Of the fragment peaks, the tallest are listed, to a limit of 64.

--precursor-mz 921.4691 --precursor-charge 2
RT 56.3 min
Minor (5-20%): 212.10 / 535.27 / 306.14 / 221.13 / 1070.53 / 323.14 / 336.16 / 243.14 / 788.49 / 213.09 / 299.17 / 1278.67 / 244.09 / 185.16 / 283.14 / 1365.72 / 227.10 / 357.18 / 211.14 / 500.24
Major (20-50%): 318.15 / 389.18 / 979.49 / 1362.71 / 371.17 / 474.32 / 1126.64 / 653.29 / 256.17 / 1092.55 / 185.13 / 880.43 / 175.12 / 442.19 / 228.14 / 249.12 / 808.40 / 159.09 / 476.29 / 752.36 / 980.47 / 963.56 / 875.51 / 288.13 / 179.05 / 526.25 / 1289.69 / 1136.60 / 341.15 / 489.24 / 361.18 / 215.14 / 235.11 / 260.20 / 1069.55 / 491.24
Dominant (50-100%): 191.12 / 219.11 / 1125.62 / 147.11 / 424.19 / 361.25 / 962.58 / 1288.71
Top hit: AFSTFYYSSSNIITIK (prob. 99%)
Calculated mass: 1840.9247 Da; Error: -0.6 ppm; Cleavages seen: 9 of 15; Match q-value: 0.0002; Species: Homo sapiens
Annotated peaks: {"191.12": "a2", "219.11": "b2", "1125.62": "y10", "147.11": "y1", "361.25": "y3", "318.15": "internal FST-H2O", "389.18": "b4-H2O", "474.32": "y4", "875.51": "y8", "288.13": "b3-H2O", "260.20": "y2", "306.14": "b3", "336.16": "internal FST", "788.49": "y7"}

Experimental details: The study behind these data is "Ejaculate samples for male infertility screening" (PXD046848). The sample is from Homo sapiens. The study compares the proteome of whole ejaculate with the proteomes of seminal plasma and spermatozoa separated from the same ejaculate. The aim is to judge whether ejaculate can serve as a simple specimen for protein markers of male fertility. Semen came from three healthy normozoospermic fertile donors; each fraction was measured by label-free shotgun proteomics with technical replicate injections. The sample: material: seminal plasma; clinical group: healthy normozoospermic fertile. Proteolysis was carried out with trypsin. The instrument in this experiment was Q Exactive HF.